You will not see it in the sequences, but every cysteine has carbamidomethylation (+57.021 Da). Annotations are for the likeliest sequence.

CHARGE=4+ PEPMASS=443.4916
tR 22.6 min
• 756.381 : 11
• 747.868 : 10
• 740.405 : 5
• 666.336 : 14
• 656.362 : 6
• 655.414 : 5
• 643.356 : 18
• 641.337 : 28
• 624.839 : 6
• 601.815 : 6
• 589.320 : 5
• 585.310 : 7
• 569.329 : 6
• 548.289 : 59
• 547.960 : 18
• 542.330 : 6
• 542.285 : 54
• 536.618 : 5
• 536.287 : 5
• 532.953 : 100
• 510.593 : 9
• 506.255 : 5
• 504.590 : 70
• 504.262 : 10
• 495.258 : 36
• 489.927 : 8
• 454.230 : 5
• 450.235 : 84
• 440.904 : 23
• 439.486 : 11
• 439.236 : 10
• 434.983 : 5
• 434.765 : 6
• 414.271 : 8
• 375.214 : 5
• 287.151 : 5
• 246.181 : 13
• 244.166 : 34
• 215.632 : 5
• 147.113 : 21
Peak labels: 450.235 (b11 3+), 504.590 (b12 3+), 542.285 (b13 3+), 147.113 (y1), 666.336 (b11-NH3 2+), 439.486 (precursor-NH3 4+ iso1), 756.381 (b12 2+), 439.236 (precursor-NH3 4+), 747.868 (b12-NH3 2+), 489.927 (y12 3+), 624.839 (y10-NH3 2+), 601.815 (b10-NH3 2+), 287.151 (b2-NH3), 375.214 (b3), 506.255 (b4), 589.320 (y9-NH3 2+)
Proposed peptides:
  FRAMATRTRQEYLK (confidence 90%)
Chemical formula: C77H127N25O21S | Explained intensity: 43% | Order not shown by the fragments: F1-R2, A5-E11

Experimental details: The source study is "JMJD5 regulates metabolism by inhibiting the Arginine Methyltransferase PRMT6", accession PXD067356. The study's record names Homo sapiens and Mus musculus. The proteins underwent trypsin digestion. The spectra come from Orbitrap Fusion Lumos, and fragmentation was by HCD.